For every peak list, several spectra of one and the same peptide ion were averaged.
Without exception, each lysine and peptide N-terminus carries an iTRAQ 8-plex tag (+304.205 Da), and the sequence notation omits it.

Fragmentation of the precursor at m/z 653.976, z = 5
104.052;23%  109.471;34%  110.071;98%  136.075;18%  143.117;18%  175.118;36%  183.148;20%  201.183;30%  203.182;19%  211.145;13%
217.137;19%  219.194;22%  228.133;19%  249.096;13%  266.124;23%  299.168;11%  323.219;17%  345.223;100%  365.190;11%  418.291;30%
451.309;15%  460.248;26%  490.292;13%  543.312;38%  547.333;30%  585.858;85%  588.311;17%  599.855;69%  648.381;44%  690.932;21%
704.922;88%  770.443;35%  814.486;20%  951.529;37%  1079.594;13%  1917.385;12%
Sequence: LEPTRPSIPIMLAVGAVHQHLIQN(deam)GLR (firm, 99%)
PTMs: deamidation on N24 | Molecular formula: C139[13C]7H245N42[15N]O39S | Bond coverage: 13 of 26 | Residues whose order the peaks leave open: P3-S7, L12-H18, H20-I22, G25-L26
Identified fragments: y1 175.118, y3 345.223, y4 460.248, y5 588.311, y8 951.529, y9 1079.594, b1 418.291, b2 547.333, b7 2+ 543.312, b8 2+ 599.855, b9 2+ 648.381, b10 2+ 704.922, b11 2+ 770.443, int IP-CO 183.148, int IP 211.145, int AVG 228.133, int HQ 266.124, int AVGA 299.168, int VHQ 365.190, immonium M 104.052, immonium H 110.071

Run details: The sample was taken from Arabidopsis thaliana. Spectra were acquired by HCD fragmentation.